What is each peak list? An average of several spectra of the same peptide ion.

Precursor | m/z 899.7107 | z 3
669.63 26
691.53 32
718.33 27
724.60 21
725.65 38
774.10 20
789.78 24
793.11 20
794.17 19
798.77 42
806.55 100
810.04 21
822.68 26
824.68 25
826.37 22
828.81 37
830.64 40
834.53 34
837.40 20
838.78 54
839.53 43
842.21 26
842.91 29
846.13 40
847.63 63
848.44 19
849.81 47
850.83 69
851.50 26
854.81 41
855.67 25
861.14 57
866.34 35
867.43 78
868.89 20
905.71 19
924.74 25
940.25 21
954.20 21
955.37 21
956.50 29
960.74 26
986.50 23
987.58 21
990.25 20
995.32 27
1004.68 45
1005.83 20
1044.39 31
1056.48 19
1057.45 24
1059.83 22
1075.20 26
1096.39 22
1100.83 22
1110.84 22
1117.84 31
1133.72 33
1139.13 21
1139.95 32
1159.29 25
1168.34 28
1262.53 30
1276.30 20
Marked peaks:
  806.55 y7
  867.43 prec-H3PO4^3
  847.63 b14^2
  1004.68 y9
  1133.72 y10
  691.53 y6
  1117.84 b19^2
  1168.34 b20^2
  718.33 b12^2
  669.63 b12-H3PO4^2
  1159.29 b20-H2O^2
  774.10 b13-H2O^2
  1276.30 b22^2 or y22-H2O^2
  1005.83 y9 13C
  905.71 y8
Best candidate: KNS(ph)NTVDSS(ph)ENVEEVVDNLTSEK
Match confidence: unlikely
Next best: KNS(ph)NTVDS(ph)SENVEEVVDNLTSEK - unlikely; KNSNT(ph)VDSS(ph)ENVEEVVDNLTSEK - unlikely; KNSNTVDS(ph)S(ph)ENVEEVVDNLTSEK - unlikely
Localization is not certain.

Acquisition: Material from Plasmodium falciparum was analysed. How were the ions fragmented? By CID. Low-resolution MS/MS; allow 0.5 m/z on fragment masses.